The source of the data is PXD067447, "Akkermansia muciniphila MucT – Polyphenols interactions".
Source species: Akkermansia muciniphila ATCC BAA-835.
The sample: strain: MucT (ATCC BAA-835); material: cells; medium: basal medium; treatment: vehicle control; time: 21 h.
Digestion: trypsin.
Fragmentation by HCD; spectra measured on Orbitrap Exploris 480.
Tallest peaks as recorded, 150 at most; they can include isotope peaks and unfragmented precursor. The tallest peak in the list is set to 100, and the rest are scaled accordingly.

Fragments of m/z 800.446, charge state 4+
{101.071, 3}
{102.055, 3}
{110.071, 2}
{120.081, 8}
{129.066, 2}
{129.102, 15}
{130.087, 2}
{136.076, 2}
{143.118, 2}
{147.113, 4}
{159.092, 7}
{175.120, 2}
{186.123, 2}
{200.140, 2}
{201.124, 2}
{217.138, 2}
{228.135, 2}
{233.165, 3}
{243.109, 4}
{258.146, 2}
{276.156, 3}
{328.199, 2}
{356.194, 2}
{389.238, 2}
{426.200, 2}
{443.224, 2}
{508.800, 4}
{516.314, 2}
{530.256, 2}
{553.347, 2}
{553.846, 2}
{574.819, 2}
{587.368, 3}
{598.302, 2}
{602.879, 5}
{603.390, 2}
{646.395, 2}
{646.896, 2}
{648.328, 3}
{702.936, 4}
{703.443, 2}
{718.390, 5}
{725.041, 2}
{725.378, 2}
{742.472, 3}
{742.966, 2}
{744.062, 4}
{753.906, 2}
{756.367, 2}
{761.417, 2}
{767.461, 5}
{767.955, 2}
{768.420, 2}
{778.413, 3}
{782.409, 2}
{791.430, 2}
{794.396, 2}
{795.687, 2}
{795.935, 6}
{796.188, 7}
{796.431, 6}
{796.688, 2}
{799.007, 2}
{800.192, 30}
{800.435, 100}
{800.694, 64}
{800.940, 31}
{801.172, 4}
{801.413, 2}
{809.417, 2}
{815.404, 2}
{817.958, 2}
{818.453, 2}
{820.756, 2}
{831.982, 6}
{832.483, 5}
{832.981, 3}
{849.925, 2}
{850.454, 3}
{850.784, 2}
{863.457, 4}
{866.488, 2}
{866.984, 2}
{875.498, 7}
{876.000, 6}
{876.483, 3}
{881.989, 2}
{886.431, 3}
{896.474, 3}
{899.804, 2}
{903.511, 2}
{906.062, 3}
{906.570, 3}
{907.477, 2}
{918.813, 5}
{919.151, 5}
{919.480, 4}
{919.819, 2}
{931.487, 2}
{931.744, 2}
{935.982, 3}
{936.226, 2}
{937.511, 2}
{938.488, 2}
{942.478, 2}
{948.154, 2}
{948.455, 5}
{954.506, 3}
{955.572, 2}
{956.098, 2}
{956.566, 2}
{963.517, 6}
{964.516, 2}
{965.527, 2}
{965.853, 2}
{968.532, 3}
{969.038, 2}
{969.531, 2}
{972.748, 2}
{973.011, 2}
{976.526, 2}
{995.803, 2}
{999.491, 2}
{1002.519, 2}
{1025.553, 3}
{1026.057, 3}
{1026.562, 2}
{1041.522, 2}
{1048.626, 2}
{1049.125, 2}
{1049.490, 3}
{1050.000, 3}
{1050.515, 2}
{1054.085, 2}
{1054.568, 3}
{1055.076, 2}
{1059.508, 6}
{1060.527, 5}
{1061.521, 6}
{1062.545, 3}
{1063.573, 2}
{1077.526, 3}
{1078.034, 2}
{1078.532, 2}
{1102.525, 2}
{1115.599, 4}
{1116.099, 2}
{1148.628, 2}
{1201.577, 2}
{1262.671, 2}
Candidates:
* RLRPIVEQIVSIEESWNGKGQEFLLEK via the M+1 peak, high, 90%
Mods: none
Theoretical neutral mass: 3196.7244 Da
Matched intensity: 45%
Bond coverage: 15 of 26
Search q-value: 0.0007
Taxon: Akkermansia muciniphila
Neutral mass: 3197.755 Da (M+1 peak)
Residues the ladder does not order: R1-P4, I5-I9, G18-K19, G20-E22, F23-L24
Assignments: 147.113 y1+ | 276.156 y2+ | 389.238 y3+ | 963.517 y8+ | 1148.628 y10+ | 574.819 y10++ | 1262.671 y11+ | 175.120 b4+++ | 553.347 b9++ | 602.879 b10++ | 646.395 b11++ | 702.936 b12++ | 767.461 b13++ | 831.982 b14++ | 875.498 b15++ | 968.532 b16++ | 1025.553 b17++ | 850.454 b22+++ | 129.102 y1-H2O+ | 130.087 y1-NH3+ | 258.146 y2-H2O+ | 761.417 y6-NH3+ | 866.488 b15-H2O++ | 866.984 b15-NH3++ | 795.687 precursor-H2O++++ | 795.935 precursor-NH3++++ | 800.192 precursor++++ | 443.224 internal KGQE | 101.071 imm Q | 102.055 imm E | 120.081 imm F | 159.092 imm W | 553.846 b9++ M+1 | 646.896 b11++ M+1 | 703.443 b12++ M+1 | 796.188 precursor-NH3++++ M+1 | 800.435 precursor++++ M+1 | 832.483 b14++ M+1 | 832.981 b14++ M+2 | 850.784 b22+++ M+1 | 876.000 b15++ M+1 | 964.516 y8+ M+1 | 965.527 y8+ M+2 | 969.038 b16++ M+1 | 1026.057 b17++ M+1 | 1026.562 b17++ M+2